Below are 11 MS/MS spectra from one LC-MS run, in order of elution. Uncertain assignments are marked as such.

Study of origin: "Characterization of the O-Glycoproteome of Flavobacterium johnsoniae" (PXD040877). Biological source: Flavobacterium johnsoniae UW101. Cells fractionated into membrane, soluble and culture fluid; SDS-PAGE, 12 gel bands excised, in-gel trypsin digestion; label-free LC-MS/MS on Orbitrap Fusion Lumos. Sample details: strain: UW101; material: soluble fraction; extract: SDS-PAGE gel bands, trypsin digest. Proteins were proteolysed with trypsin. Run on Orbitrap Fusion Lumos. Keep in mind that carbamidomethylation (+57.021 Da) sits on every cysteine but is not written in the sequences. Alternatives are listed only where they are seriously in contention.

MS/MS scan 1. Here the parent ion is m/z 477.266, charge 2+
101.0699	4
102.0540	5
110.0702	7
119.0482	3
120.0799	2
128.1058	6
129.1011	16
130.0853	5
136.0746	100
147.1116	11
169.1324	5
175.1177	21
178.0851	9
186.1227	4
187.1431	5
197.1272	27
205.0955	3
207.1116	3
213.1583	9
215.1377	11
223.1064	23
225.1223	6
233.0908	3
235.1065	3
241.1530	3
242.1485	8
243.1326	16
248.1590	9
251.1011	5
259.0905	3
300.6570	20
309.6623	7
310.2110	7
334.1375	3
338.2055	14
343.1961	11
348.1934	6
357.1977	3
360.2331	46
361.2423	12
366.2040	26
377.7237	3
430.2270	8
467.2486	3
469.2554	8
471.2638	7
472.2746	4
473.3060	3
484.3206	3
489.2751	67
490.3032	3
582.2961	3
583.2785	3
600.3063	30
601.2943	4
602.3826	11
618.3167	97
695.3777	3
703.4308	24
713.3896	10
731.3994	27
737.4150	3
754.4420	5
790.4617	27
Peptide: YSTLQITK
Assignment confidence: 95%
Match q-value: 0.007
Annotation:
- 136.0746: Imm-Y
- 790.4617: y(7)
- 703.4308: y(6)
- 223.1064: a(2)
- 129.1011: y(1)-H2O
- 361.2423: y(3)
- 147.1116: y(1)
- 343.1961: TLQ internal
- 602.3826: y(5)
- 248.1590: y(2)
- 430.2270: STLQ internal
- 251.1011: b(2)
- 130.0853: y(1)-NH3
- 101.0699: Imm-Q
- 472.2746: y(4)-NH3
- 334.1375: b(3)-H2O
- 233.0908: b(2)-H2O

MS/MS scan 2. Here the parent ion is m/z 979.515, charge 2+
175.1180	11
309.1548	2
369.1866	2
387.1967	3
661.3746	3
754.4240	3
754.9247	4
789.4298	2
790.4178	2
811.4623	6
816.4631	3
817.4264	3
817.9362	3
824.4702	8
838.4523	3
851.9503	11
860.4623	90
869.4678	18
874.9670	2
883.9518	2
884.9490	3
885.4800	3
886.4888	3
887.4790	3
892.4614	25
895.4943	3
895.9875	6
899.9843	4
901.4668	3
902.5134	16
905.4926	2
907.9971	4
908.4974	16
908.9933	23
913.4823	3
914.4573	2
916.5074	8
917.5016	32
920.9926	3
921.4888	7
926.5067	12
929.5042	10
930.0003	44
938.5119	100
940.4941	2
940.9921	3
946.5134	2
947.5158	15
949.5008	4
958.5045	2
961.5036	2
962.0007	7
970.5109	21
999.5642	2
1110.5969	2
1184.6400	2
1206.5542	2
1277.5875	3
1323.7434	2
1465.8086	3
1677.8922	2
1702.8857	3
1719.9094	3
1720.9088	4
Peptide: unknown

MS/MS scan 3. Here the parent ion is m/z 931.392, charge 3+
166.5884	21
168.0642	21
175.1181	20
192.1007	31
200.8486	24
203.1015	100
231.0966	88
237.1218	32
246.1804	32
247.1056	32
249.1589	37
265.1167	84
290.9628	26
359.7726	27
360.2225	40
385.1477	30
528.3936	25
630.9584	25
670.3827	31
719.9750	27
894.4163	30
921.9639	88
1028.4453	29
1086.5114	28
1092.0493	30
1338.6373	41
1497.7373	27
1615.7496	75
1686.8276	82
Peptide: no peptide assigned

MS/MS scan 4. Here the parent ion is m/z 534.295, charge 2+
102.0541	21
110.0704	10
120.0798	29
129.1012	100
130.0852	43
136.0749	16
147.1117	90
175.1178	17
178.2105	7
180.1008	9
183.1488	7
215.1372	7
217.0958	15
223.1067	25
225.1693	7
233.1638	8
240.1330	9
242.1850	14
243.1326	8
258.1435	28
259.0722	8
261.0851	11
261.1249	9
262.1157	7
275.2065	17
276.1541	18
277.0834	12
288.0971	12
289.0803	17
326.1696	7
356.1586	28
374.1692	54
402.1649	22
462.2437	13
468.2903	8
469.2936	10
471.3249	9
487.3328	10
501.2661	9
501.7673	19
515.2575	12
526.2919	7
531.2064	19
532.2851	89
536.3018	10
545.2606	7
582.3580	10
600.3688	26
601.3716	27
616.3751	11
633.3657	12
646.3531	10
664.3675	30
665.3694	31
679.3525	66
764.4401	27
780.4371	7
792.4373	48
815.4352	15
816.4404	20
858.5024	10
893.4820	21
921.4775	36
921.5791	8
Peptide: RIFDFLEK
Assignment confidence: 80%
Annotation:
- 129.1012: y(1)-H2O
- 147.1117: y(1)
- 532.2851: b(4)
- 679.3525: b(5)
- 792.4373: b(6)
- 130.0852: y(1)-NH3
- 921.4775: b(7)
- 120.0798: Imm-F
- 258.1435: y(2)-H2O
- 764.4401: a(6)
- 893.4820: a(7)
- 102.0541: Imm-E
- 276.1541: y(2)
- 515.2575: b(4)-NH3
- 536.3018: y(4)
- 326.1696: y(5)²⁺

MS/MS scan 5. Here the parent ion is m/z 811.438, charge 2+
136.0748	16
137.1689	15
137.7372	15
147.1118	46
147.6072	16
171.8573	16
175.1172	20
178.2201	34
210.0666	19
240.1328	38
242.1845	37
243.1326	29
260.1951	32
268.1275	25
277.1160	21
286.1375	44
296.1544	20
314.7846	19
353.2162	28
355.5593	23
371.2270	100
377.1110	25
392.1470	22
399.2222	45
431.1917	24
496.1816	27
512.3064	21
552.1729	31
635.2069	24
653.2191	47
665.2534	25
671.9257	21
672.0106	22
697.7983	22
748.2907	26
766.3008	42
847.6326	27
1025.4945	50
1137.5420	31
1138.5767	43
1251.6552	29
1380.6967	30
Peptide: IKEIITCDFEIIK
Assignment confidence: 80%
Annotation:
- 371.2270: b(3)
- 1025.4945: y(8)
- 147.1118: y(1)
- 1138.5767: y(9)
- 242.1845: b(2)
- 260.1951: y(2)
- 552.1729: CDFE internal
- 1380.6967: y(11)
- 1251.6552: y(10)
- 353.2162: b(3)-H2O
- 377.1110: TCD internal

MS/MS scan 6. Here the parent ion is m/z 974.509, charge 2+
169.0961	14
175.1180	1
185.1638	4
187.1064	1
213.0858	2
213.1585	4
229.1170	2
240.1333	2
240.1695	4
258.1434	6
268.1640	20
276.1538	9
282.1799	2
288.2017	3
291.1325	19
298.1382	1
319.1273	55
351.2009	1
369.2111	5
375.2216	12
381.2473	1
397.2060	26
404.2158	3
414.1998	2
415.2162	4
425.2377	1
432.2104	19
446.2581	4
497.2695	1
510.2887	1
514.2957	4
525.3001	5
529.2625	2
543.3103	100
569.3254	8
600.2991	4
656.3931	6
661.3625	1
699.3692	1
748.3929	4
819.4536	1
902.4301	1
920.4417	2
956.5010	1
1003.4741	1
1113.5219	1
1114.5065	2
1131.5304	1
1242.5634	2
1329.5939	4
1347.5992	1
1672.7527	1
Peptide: no peptide assigned

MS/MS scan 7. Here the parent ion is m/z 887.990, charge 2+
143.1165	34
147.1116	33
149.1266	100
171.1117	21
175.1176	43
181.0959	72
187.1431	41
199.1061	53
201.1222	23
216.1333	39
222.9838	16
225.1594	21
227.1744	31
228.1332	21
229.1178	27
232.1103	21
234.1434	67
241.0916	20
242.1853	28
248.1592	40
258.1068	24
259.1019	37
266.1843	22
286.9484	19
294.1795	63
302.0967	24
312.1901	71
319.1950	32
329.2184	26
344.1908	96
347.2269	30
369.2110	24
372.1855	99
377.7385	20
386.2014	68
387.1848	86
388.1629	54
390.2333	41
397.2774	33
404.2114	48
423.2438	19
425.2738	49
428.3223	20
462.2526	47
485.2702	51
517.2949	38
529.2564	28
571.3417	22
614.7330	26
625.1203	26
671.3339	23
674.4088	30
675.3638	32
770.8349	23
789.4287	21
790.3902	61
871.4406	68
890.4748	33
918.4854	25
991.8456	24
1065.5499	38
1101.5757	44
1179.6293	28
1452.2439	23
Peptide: KLTIDNTVTDLVDLSK
Assignment confidence: 98%
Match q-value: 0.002
Annotation:
- 234.1434: y(2)
- 485.2702: b(9)-NH3²⁺
- 462.2526: y(4)
- 1101.5757: b(10)
- 216.1333: y(2)-H2O
- 147.1116: y(1)
- 890.4748: y(8)
- 347.2269: y(3)
- 674.4088: y(6)
- 242.1853: b(2)
- 329.2184: y(3)-H2O
- 571.3417: b(5)
- 789.4287: y(7)
- 225.1594: b(2)-NH3

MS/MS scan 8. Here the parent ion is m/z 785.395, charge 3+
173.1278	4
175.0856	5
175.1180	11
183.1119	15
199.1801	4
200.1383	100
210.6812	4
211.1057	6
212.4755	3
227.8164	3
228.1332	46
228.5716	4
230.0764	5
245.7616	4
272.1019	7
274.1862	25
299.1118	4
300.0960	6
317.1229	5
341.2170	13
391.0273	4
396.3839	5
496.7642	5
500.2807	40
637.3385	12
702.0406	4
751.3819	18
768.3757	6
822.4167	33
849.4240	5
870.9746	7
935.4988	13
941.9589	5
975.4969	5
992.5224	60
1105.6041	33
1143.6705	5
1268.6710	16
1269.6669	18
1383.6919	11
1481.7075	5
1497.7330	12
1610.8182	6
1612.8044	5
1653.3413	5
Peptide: none found

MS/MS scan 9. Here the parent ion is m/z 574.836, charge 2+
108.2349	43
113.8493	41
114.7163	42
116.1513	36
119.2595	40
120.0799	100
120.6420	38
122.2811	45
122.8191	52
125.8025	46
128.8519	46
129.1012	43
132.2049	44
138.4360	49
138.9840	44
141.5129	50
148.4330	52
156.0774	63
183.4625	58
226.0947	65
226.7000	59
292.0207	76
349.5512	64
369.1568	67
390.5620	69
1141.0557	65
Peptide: not identified

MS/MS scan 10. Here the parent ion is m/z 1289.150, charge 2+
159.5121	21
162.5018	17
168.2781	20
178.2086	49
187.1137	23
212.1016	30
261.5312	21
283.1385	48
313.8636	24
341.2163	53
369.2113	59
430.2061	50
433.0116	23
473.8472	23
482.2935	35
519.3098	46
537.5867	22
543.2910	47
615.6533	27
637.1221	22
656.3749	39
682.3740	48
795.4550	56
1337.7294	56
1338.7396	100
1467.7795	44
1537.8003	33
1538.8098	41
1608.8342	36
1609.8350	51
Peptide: DSNGNPTGLLAAEPNAFILYSTLAK
Assignment confidence: 90%
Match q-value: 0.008
Annotation:
- 369.2113: PTGL internal
- 1337.7294: y(12)
- 795.4550: y(7)
- 1609.8350: y(15) isotope
- 430.2061: PNAF internal
- 283.1385: PNA internal
- 682.3740: y(6)
- 543.2910: PNAFI internal
- 519.3098: y(5)
- 1538.8098: y(14) isotope
- 656.3749: PNAFIL internal
- 1608.8342: y(15)
- 482.2935: PTGLL internal
- 1537.8003: y(14)

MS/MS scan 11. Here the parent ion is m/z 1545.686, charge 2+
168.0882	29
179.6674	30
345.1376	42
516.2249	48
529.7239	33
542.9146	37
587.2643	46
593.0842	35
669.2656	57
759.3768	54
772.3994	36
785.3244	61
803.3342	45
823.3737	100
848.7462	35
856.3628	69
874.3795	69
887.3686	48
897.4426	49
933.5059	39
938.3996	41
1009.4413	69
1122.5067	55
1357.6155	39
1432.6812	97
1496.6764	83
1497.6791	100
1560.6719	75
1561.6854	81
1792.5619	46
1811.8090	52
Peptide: AADSIEDTAVELSDLPNYIADFAAM(ox)M(ox)ER
Assignment confidence: 90%
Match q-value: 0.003
Annotation:
- 1497.6791: y(13)-CH4SO isotope
- 823.3737: y(7)-CH4SO
- 1496.6764: y(13)-CH4SO
- 1561.6854: y(13) isotope
- 1560.6719: y(13)
- 856.3628: b(9)-H2O
- 874.3795: b(9)
- 785.3244: b(8)-H2O
- 669.2656: y(5)
- 1811.8090: y(16)-CH4SO
- 887.3686: y(7)
- 587.2643: b(6)
- 803.3342: b(8)
- 345.1376: b(4)
- 938.3996: y(16)²⁺